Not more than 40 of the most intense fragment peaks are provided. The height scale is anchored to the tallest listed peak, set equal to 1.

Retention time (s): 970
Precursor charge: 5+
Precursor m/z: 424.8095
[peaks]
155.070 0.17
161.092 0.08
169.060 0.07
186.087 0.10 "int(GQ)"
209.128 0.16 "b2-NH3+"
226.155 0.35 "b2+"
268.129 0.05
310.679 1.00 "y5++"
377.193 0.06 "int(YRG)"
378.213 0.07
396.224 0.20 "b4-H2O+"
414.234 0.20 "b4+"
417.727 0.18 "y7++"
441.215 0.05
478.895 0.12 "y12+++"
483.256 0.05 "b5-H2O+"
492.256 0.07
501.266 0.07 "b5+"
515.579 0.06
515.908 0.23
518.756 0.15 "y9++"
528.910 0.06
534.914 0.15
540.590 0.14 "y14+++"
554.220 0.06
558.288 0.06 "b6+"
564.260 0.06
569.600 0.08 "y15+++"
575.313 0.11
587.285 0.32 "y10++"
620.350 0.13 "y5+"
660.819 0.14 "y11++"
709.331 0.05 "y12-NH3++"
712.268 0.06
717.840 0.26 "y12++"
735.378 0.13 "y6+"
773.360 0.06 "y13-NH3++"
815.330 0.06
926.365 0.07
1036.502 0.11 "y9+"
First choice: KPSTSGQNFHSDVDYRGPK
Confidence: 99%
Elemental formula: C91H138N28O31 | Calculated mass: 2119.0083 Da | Mass error: +1.3 ppm | Source protein: OTU domain-containing protein 4 (OTUD4, Q01804) | Location: 347-365 | Organism: Homo sapiens | Measured neutral mass: 2119.011 Da | Order not shown by the fragments: K1-P2, S3-T4, S11-D12, Y15-K19

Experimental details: Sample organism: Homo sapiens. Cleaved with trypsin. Fragmentation | HCD.